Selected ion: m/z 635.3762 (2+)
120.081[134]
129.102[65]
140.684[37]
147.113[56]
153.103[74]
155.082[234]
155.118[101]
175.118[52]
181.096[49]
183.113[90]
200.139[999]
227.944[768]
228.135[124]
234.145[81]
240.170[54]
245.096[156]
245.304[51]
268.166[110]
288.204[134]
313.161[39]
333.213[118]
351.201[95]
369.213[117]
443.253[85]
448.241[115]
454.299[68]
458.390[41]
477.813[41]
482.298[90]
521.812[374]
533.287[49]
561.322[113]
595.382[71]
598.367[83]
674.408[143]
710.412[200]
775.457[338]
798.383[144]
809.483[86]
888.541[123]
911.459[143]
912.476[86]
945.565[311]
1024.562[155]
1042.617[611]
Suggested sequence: NIPGITLLDVSK
Conf.: 0.99
Modifications: none
Error: +3.0 ppm
Bond coverage: 10 of 11
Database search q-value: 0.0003
Observed mass: 1268.738 Da
Order taken from the database: N1-I2
Fragment annotation:
200.14,a2+
1042.62,y10+
521.81,y10++
775.46,y7+
945.57,y9+
155.08,int. PG
674.41,y6+
228.14,b2+
888.54,y8+
333.21,y3+
369.21,int. PGIT
448.24,y4+
561.32,y5+
268.17,int. IPG
482.30,int. PGITL
443.25,int. TLLD
234.15,y2+
595.38,int. PGITLL
129.10,y1-H2O+
147.11,y1+

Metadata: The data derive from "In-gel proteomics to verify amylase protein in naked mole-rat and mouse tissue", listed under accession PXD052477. The study covers Mus musculus and Heterocephalus glaber. Experimental condition: extract: in-gel tryptic digest. Proteins were cut into peptides with trypsin. Fragment spectra were generated by HCD and measured on Orbitrap Exploris 480.